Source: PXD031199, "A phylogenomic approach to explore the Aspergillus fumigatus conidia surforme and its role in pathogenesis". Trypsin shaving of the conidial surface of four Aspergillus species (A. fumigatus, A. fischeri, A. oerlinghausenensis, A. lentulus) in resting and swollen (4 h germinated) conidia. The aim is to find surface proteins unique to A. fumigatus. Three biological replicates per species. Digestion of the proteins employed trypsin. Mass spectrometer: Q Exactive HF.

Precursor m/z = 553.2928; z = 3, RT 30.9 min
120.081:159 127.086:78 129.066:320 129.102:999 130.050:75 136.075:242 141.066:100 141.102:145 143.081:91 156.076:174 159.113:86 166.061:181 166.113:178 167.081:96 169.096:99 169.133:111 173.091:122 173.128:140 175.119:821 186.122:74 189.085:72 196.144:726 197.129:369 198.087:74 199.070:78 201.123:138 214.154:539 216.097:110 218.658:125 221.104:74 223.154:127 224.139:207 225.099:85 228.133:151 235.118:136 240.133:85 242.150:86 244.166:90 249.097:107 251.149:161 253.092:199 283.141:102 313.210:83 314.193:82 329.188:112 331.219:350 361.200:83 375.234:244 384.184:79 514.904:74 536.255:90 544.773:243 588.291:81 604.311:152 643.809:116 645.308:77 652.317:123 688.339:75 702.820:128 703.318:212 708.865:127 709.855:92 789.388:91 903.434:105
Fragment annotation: 166.11: y2++ | 175.12: y1 | 214.15: a2 | 224.14: b2-H2O | 242.15: b2 | 283.14: internal PAN | 313.21: y2-H2O | 314.19: y2-NH3 | 331.22: y2 | 544.77: y10++ | 643.81: y12-NH3++ | 652.32: y12++ | 688.34: y6-NH3 | 708.87: y13++ | 789.39: y7-NH3 | 903.43: y8-NH3
Candidates:
  QIINTPANTSTADRR | good
Mods: none | Calculated mass: 1656.8543 Da | Source protein: ATP-dependent RNA helicase DHH1 (ALT_2201, A0AAN4T7Z8) | Protein positions: 439-453 | Measured neutral mass: 1656.857 Da | Order not shown by the fragments: Q1-I2, N4-T5, P6-D13